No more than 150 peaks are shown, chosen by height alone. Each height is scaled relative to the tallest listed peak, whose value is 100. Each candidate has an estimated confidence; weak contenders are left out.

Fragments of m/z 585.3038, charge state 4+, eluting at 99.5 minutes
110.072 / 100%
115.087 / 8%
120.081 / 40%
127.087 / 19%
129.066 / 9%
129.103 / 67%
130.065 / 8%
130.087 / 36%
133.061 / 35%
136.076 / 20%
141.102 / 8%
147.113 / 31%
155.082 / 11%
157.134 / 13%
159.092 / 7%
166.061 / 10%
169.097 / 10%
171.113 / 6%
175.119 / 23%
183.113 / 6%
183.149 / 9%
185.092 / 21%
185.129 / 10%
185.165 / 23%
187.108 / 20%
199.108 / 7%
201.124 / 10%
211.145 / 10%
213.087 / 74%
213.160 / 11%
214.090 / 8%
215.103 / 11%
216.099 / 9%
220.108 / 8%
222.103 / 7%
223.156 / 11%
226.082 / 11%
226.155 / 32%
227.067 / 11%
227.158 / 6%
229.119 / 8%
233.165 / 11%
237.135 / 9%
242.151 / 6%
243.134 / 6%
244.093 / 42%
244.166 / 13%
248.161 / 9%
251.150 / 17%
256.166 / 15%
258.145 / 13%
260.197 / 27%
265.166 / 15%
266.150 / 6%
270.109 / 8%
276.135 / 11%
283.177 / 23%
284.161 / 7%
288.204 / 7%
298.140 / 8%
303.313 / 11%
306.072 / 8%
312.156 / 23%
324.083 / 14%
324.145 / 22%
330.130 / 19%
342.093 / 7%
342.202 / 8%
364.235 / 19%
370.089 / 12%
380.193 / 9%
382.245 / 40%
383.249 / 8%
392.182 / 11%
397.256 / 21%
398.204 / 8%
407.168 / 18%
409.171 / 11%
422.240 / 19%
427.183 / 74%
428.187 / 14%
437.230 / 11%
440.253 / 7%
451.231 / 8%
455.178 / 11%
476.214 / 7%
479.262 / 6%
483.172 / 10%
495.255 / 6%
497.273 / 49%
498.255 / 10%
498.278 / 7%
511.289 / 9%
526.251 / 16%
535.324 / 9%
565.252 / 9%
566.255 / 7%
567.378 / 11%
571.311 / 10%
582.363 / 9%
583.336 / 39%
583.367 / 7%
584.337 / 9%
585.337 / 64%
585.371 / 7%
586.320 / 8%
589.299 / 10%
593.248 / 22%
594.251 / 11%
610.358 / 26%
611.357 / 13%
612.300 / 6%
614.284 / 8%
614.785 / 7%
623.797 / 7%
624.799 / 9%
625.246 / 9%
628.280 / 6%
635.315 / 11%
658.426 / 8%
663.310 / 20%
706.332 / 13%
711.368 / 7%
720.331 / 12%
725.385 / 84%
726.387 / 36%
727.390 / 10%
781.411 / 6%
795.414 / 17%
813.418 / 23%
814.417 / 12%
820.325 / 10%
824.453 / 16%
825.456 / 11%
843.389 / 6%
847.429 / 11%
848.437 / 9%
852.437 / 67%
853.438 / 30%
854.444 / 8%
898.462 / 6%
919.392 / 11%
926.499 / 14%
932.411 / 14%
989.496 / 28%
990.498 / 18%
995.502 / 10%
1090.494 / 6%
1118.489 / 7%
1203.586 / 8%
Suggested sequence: GPKVDIDVPDVDVHGPDWHLK (near certain)
Formula: C106H160N28O32
Calculated mass: 2337.1753 Da
Precursor mass error: +4.6 ppm
Cleavages seen: 15 of 20
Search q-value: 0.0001
Species: Mus musculus
Neutral mass: 2337.186 Da
Interpreted peaks:
H immonium	110.072
b7	725.385
int DVPD	427.183
y1-H2O	129.103
y7	852.437
b5	497.273
b4	382.245
y4	583.336
b7 M+1	726.387
y1-NH3	130.087
y1	147.113
y7 M+1	853.438
y8	989.496
y2	260.197
b6	610.358
int DVP	312.156
b3	283.177
y3	397.256
int PDVDVH	663.310
a2	127.087
int DVD	330.130
b4-H2O	364.235
y8 M+1	990.498
int HGPD	407.168
y6	795.414
int PDVDV	526.251
b8	824.453
b3-H2O	265.166
int DVPD M+1	428.187
b6 M+1	611.357
int WHL	437.230
b8 M+1	825.456
b2	155.082
b7 M+2	727.390
y4 M+1	584.337
a6	582.363
b4 M+1	383.249
int GPD	270.109
y10	1203.586
y7 M+2	854.444
int VDVH	451.231
W immonium	159.092
b5 M+1	498.278
int PKVD	440.253
a6 M+1	583.367
y8++	495.255
b4-NH3++	183.113
b3-NH3	266.150
b5-H2O	479.262

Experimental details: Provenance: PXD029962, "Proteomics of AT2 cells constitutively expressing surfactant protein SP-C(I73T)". This sample is of Mus musculus origin. Conditions of this sample: strain: C57BL/6J; material: isolated lung alveolar type 2 cells; genotype: Sftpc I73T knock-in (I73T/CreERT). Digestion was done with trypsin. Spectra were acquired by HCD fragmentation; the instrument was Q Exactive HF.